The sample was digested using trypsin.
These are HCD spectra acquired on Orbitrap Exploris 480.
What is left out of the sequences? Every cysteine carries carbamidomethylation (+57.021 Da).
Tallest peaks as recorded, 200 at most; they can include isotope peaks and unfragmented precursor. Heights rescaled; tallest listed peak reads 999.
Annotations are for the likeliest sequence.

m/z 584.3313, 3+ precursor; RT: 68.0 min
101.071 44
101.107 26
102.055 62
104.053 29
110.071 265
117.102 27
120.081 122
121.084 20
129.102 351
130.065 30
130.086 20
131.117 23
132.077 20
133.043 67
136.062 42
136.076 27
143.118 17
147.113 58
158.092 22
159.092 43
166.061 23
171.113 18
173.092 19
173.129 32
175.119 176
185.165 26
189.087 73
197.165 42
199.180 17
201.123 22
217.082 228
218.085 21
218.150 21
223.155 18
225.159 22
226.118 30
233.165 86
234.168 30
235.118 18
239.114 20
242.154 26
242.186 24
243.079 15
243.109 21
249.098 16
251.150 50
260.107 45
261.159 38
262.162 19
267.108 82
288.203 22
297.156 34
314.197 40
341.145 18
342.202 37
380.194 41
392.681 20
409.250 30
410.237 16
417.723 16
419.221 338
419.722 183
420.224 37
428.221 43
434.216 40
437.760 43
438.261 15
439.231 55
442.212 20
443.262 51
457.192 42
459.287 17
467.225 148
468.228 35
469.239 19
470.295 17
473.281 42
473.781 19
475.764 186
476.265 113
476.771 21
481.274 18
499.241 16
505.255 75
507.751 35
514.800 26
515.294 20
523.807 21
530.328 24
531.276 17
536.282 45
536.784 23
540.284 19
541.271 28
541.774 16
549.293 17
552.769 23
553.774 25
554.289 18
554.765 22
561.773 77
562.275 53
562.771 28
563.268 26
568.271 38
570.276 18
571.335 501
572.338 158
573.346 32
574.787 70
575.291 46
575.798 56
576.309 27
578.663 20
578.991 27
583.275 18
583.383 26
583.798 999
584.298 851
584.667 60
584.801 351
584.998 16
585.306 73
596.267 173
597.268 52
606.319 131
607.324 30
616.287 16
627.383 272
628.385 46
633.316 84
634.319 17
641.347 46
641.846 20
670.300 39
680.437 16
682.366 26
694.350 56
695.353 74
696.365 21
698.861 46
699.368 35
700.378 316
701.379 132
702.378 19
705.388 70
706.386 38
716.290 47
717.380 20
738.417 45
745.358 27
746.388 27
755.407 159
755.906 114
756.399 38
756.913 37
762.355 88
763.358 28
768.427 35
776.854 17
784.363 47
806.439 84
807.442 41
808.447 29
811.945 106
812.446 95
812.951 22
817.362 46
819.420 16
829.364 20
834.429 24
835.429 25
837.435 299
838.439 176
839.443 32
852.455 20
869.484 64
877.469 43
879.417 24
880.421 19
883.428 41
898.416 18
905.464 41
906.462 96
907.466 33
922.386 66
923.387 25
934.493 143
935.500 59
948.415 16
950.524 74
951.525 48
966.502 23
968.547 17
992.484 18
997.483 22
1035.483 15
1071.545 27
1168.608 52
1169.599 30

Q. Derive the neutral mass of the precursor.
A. Result 1749.972 Da; calc: (m/z − 1.00728) × 3.

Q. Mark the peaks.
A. 175.119: y(1), 288.203: y(2), 549.293: y(5), 606.319: y(6), 705.388: y(7), 806.439: y(8), 877.469: y(9), 934.493: y(10), 1071.545: y(11), 536.282: y(11)^2+, 1168.608: y(12), 641.347: y(13)^2+, 698.861: y(14)^2+, 755.407: y(15)^2+, 811.945: y(16)^2+, 242.186: b(2), 470.295: b(4), 680.437: b(6), 409.250: b(7)^2+, 437.760: b(8)^2+, 473.281: b(9)^2+, 523.807: b(10)^2+, 158.092: y(1)-NH3, 575.798: y(12)-H2O^2+, 746.388: y(15)-H2O^2+, 225.159: b(2)-NH3, 514.800: b(10)-H2O^2+, 515.294: b(10)-NH3^2+, 101.107: a(1), 578.663: parent-NH3^3+, 342.202: internal-LID, 110.071: imm. H, 438.261: b(8)^2+ M+1, 473.781: b(9)^2+ M+1, 536.784: y(11)^2+ M+1, 607.324: y(6) M+1, 641.846: y(13)^2+ M+1, 699.368: y(14)^2+ M+1, 706.386: y(7) M+1, 755.906: y(15)^2+ M+1, 807.442: y(8) M+1, 808.447: y(8) M+2, 812.446: y(16)^2+ M+1, 812.951: y(16)^2+ M+2, 935.500: y(10) M+1

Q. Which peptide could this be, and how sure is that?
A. KLIDLPHGATVGSSSLR (confidence 0.99)
Probably co-isolated: VCPTEELCEQACVR/3 at m/z 584.26, with 260.107: b(2), 434.216: y(3), 505.255: y(4), 633.316: y(5), 716.290: b(6), 762.355: y(6), 922.386: y(7)